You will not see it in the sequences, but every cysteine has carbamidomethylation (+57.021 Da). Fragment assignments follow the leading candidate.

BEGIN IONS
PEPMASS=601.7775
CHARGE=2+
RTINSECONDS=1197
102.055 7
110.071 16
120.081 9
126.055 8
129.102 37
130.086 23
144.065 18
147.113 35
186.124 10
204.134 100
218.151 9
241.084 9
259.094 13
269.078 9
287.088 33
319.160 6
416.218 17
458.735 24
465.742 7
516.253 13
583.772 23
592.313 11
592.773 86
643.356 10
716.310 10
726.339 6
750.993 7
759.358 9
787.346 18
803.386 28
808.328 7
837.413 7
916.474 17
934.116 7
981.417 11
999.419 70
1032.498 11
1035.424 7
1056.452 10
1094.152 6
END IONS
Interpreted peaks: immonium E = 102.055; y1-H2O = 129.102; y1-NH3 = 130.086; a1 = 144.065; y1 = 147.113; y2-H2O = 186.124; y2 = 204.134; a2 = 259.094; b2-H2O = 269.078; b2 = 287.088; y3 = 319.160; y4 = 416.218; y8^2+ = 458.735; y9^2+ = 516.253; prec-H2O^2+ = 592.773; y6 = 643.356; b5 = 716.310; b6 = 787.346; y7 = 803.386; y8 = 916.474; b8-H2O = 981.417; b8 = 999.419; b9 = 1056.452
Likeliest peptide: (+42.01)-EDLCRAPDGK
Confidence: 99%
Mods: acetylation on the N-terminus
Elemental formula: C48H79N15O19S
Theoretical neutral mass: 1201.5397 Da
Precursor mass error: +0.6 ppm
Bond coverage: 9 of 9
Protein match: Complement C1q subcomponent subunit A (C1QA, P02745)
Organism: Homo sapiens
Precursor neutral mass: 1201.540 Da

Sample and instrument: The sample was taken from Homo sapiens. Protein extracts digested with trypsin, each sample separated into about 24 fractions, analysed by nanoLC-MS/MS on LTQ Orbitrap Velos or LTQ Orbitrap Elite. Spectra were acquired by HCD fragmentation.